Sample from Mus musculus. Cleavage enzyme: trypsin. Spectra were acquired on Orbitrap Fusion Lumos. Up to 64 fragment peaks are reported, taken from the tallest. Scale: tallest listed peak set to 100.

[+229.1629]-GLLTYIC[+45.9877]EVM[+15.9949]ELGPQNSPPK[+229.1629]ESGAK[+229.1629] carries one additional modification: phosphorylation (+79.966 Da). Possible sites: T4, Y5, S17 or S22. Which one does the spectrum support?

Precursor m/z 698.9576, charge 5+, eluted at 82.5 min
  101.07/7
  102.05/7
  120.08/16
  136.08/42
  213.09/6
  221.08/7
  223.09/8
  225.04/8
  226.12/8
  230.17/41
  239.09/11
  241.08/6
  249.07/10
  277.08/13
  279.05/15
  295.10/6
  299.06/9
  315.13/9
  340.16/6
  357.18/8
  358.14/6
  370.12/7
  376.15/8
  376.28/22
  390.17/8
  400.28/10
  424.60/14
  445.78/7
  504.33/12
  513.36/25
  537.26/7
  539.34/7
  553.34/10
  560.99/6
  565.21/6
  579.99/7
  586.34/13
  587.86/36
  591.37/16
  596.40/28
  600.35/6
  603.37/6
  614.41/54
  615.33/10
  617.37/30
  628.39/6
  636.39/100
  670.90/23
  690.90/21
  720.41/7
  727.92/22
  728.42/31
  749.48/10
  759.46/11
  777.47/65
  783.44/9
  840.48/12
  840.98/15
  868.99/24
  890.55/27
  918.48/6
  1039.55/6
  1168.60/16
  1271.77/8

There is a fit between y7(2+) at 587.86, y4 at 591.37 and y8(2+) at 636.39 and S17, and none between y7(2+) at 587.86, y4 at 591.37 and y8(2+) at 636.39 and S22. The modification must be on S17, not on Y5, to fit b5 at 777.47, b6 at 890.55 and b8 at 1168.60. The signal assigned to b4 at 614.41, b5 at 777.47 and b6 at 890.55 is compatible with S17 and not with T4. The site is S17, and the peptide is written [+229.1629]-GLLTYIC[+45.9877]EVM[+15.9949]ELGPQNS[+79.9663]PPK[+229.1629]ESGAK[+229.1629].

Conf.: 0.99
Interpreted peaks: 376.28 y1, 504.33 y3, 591.37 y4, 720.41 y5, 539.34 y6(2+), 587.86 y7(2+), 1271.77 y8, 636.39 y8(2+), 424.60 y8(3+), 400.28 b2, 513.36 b3, 614.41 b4, 777.47 b5, 890.55 b6, 1039.55 b7, 1168.60 b8, 670.90 y9-H3PO4(2+), 727.92 y10-H3PO4(2+), 840.48 y12-H3PO4(2+), 868.99 y13-H3PO4(2+), 596.40 b4-H2O, 759.46 b5-H2O, 749.48 a5, 226.12 internal-PQ, 277.08 internal-M[+15.9949]E, 279.05 internal-C[+45.9877]E, 340.16 internal-PQN, 358.14 internal-EVM[+15.9949]-H2O, 376.15 internal-EVM[+15.9949], 390.17 internal-M[+15.9949]EL, 101.07 imm. Q, 102.05 imm. E, 136.08 imm. Y, 230.17 cleaved tag, 728.42 y10-H3PO4(2+) M+1, 840.98 y12-H3PO4(2+) M+1